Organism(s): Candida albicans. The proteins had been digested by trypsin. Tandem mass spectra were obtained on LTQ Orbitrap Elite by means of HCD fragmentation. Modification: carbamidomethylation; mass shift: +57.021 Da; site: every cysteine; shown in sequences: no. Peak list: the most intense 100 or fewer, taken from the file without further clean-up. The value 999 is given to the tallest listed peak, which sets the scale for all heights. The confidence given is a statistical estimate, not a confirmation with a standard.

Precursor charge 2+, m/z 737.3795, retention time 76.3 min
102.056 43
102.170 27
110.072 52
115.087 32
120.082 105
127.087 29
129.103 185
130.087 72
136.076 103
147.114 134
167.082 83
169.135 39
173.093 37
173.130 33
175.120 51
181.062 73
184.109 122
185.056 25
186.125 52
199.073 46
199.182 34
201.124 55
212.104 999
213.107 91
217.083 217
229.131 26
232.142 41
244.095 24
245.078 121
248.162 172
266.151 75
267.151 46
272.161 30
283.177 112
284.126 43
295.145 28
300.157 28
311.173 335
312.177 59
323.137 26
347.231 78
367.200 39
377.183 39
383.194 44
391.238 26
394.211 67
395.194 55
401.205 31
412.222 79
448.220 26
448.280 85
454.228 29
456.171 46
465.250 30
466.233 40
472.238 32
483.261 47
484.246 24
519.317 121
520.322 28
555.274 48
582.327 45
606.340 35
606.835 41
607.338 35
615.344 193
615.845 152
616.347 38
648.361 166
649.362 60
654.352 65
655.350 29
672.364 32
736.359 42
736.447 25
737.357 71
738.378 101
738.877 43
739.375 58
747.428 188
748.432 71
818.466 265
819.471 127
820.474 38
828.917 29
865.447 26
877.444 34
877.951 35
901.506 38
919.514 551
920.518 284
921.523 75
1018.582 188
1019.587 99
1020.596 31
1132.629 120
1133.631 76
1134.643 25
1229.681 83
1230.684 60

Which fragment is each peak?
y1 +K = 147.114; y2 +T = 248.162; y3 +V = 347.231; y4 +T = 448.280; y5 +A = 519.317; y6 +E = 648.361; y7 +V = 747.428; y8 +A = 818.466; y9 +T = 919.514; y10 +V = 1018.582; y11 +N = 1132.629; y12 +P = 1229.681; y12(2+) = 615.344; b2 +DE = 245.078; b4 +PN = 456.171; y1-H2O = 129.103; y1-NH3 = 130.087; y9-H2O = 901.506; y12-H2O(2+) = 606.340; y12-NH3(2+) = 606.835; a2 = 217.083; internal TA = 173.093; internal VT-CO = 173.130; internal PN-CO = 184.109; internal VT = 201.124; internal PN = 212.104; internal VTA = 272.161; internal AVE = 300.157; internal PNV = 311.173; internal TAVE = 401.205; internal PNVT = 412.222; internal PNVTA = 483.261; internal PNVTAV = 582.327; E immonium = 102.056; internal PN+i = 213.107; internal PNV+i = 312.177; y5+i = 520.322; y12-NH3(2+)+i = 607.338; y12(2+)+i = 615.845; y12(2+)+2i = 616.347; y6+i = 649.362; y7+i = 748.432; y8+i = 819.471; y8+2i = 820.474; y9+i = 920.518; y9+2i = 921.523; y10+i = 1019.587; y10+2i = 1020.596; y11+i = 1133.631; y11+2i = 1134.643; y12+i = 1230.684

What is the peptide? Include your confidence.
{"DEPNVTAVEATVTK": "near certain"}

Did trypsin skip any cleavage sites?
There are none.

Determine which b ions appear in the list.
b2 and b4.

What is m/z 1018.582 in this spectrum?
For m/z 1018.582, the assignment is y10: the last 10 residues (VTAVEATVTK), charge 1+.

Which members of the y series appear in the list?
y1, y2, y3, y4, y5, y6, y7, y8, y9, y10, y11 and y12.